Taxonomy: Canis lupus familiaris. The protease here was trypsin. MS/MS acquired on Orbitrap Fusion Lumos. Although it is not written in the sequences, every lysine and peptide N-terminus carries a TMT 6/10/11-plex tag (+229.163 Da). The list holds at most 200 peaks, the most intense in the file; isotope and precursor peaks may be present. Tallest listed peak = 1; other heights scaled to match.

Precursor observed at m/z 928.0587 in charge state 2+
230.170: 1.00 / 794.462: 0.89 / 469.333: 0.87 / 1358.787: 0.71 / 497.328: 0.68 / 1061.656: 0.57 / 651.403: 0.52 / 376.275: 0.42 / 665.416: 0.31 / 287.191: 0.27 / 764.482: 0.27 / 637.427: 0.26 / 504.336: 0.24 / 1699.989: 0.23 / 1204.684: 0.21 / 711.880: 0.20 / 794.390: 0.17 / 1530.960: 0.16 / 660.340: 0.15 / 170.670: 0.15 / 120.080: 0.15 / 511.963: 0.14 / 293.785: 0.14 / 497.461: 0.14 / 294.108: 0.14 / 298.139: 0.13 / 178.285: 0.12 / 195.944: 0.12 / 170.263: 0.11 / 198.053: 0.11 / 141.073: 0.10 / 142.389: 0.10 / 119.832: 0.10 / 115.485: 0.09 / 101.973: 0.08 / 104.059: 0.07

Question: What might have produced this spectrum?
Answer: GPLPAEPTVLFQK, 0.99

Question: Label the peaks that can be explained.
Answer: 120.080 (immonium F); 230.170 (whole tag); 287.191 (b1); 298.139 (internal PAE); 376.275 (y1); 469.333 (a3); 497.328 (b3); 504.336 (y2); 637.427 (a5); 651.403 (y3); 665.416 (b5); 764.482 (y4); 794.462 (b6); 1061.656 (y7); 1358.787 (y10)